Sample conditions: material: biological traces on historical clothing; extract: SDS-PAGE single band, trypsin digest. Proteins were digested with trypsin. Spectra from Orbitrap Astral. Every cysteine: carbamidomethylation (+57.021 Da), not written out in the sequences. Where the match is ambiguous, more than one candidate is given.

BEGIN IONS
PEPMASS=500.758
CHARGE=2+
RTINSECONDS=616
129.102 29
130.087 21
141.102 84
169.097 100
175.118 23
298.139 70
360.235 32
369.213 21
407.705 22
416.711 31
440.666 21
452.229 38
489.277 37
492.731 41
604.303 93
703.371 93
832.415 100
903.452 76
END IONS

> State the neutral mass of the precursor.
From (m/z − 1.00728) × 2 we get 999.501 Da.

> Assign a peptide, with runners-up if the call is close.
PAEVDEKGR (0.99)

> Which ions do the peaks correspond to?
141.102 a(2); 169.097 b(2); 175.118 y(1); 298.139 b(3); 360.235 y(3); 407.705 y(7)-18^2; 416.711 y(7)^2; 452.229 y(8)^2; 489.277 y(4); 604.303 y(5); 703.371 y(6); 832.415 y(7); 903.452 y(8)

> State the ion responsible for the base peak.
The ion at m/z 169.097 is b(2), corresponding to the first 2 residues (PA), charge 1+.

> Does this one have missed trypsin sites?
Cleavage was missed after K7, for a total of 1.

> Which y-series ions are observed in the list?
y1, y3, y4, y5, y6, y7 and y8.